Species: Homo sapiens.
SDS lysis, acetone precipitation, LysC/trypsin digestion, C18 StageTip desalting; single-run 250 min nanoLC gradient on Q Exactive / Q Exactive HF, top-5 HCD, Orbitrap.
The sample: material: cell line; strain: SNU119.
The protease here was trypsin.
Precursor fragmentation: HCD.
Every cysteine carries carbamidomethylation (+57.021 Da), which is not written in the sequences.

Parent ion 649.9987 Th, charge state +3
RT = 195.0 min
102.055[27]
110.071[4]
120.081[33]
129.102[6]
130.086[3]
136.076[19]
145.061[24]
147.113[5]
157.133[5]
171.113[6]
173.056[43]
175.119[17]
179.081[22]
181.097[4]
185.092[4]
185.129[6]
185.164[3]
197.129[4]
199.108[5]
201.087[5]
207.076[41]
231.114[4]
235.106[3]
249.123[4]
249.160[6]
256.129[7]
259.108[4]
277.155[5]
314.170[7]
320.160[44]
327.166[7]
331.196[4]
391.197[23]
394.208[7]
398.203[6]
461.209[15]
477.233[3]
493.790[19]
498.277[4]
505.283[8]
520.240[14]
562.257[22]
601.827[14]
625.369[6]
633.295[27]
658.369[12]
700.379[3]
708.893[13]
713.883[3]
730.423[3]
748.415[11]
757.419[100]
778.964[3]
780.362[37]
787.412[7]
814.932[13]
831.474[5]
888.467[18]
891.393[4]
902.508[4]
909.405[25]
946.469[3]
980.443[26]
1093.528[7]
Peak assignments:
m/z 757.419: y14++
m/z 173.056: b1
m/z 120.081: imm F
m/z 102.055: imm E
m/z 145.061: a1
m/z 493.790: y9++
m/z 888.467: y16++
m/z 175.119: y1
m/z 601.827: y11++
m/z 814.932: y15++
m/z 708.893: y13++
m/z 658.369: y12++
m/z 748.415: y14-H2O++
m/z 505.283: y14+++
m/z 498.277: y4-NH3
m/z 700.379: y13-NH3++
Suggested sequence: (carb)-EFDPTITDASLSLPSRR
Conf.: 99%
Mods: carbamylation on the N-terminus
Monoisotopic mass: 1946.9698 Da
Bond coverage: 8 of 16
Taxon: Homo sapiens
Measured neutral mass: 1946.974 Da
Order not shown by the fragments: T7-D8, A9-R16